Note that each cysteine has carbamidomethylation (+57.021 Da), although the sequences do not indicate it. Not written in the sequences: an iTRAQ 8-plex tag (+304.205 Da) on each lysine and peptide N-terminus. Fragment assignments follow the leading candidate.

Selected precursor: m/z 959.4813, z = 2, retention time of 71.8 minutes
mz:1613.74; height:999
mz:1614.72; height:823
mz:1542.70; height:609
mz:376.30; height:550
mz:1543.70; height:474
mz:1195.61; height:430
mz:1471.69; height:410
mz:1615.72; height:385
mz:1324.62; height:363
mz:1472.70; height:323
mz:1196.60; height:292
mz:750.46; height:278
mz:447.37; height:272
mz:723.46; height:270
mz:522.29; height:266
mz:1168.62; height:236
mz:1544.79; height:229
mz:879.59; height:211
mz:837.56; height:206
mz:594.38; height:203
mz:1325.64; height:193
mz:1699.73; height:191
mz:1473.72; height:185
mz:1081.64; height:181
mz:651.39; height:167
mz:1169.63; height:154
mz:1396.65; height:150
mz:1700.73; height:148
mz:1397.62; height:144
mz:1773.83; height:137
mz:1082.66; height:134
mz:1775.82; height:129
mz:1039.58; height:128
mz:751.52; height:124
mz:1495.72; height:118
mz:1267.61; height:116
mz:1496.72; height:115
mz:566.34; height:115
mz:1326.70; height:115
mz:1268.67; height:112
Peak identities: y4 (522.29), y5 (651.39), y6 (750.46), y7 (879.59), y8 (1081.64), y9 (1195.61), y10 (1324.62), y11 (1471.69), y12 (1542.70), b1 (376.30), b2 (447.37), b3 (594.38), b4 (723.46), b5 (837.56), b6 (1039.58), b7 (1168.62), b8 (1267.61), b9 (1396.65), b10 (1495.72), a3 (566.34), y6 isotope (751.52), y8 isotope (1082.66), b7 isotope (1169.63), y9 isotope (1196.60), b8 isotope (1268.67), y10 isotope (1325.64), b9 isotope (1397.62), y11 isotope (1472.70), b10 isotope (1496.72), y12 isotope (1543.70)
Best candidate: AAFENW(+15.99)EVEVTFR
Confidence: 0.90
Molecular formula: C81[13C]7H128N21[15N]O26 | Precursor mass error: -4.9 ppm | Matched intensity: 69% | From protein: Protein ERGIC-53 (Lman1, Q62902) | Location: 107-119 | Observed mass: 1916.948 Da

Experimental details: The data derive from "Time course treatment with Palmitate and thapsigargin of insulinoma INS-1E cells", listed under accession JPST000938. The sample material stems from Rattus rattus. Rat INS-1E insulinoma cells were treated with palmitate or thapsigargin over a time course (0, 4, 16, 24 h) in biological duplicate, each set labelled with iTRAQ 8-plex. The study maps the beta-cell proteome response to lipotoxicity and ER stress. Experimental condition: material: INS-1E insulinoma cells; strain: INS-1E. Peptides were generated by digestion with trypsin. The instrument was LTQ Orbitrap Velos, and the fragmentation method was CID. Expect fragment mass errors of up to 0.5 m/z.